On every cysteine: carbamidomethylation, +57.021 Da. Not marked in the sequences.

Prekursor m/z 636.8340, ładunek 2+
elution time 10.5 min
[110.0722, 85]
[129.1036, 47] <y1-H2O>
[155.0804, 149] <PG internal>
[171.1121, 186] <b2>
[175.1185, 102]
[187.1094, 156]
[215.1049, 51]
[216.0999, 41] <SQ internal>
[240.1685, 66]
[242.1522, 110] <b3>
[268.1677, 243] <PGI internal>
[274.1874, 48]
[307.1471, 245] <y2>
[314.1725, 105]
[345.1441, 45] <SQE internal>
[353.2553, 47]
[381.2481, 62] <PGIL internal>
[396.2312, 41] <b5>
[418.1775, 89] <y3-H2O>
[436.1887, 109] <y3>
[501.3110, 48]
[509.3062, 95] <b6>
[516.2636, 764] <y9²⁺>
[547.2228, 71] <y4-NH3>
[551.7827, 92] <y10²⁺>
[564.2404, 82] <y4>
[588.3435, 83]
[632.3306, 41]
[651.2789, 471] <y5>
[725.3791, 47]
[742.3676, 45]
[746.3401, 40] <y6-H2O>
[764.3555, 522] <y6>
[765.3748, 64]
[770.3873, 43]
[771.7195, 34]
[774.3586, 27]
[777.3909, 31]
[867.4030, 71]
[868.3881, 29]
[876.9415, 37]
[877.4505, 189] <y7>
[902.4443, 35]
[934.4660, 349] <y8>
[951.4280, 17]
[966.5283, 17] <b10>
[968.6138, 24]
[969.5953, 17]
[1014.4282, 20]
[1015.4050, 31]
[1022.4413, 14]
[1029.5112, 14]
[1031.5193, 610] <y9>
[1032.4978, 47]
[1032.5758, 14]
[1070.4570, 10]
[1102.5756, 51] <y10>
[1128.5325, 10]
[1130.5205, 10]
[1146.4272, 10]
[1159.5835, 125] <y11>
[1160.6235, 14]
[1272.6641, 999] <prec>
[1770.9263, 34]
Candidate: IGAPGILSQECK 0.99
Mods: only the fixed ones; Chemical formula: C54H93N15O18S; Intensity explained: 79%; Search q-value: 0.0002; Measured neutral mass: 1271.653 Da

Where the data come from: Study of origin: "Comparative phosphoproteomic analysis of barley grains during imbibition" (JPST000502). Experimental condition: organism: Hordeum vulgare; strain: Golden Promise; material: embryo; extract: phosphopeptide enrichment (HAMMOC, titania). Proteins were proteolysed with trypsin. Which instrument? TripleTOF 5600.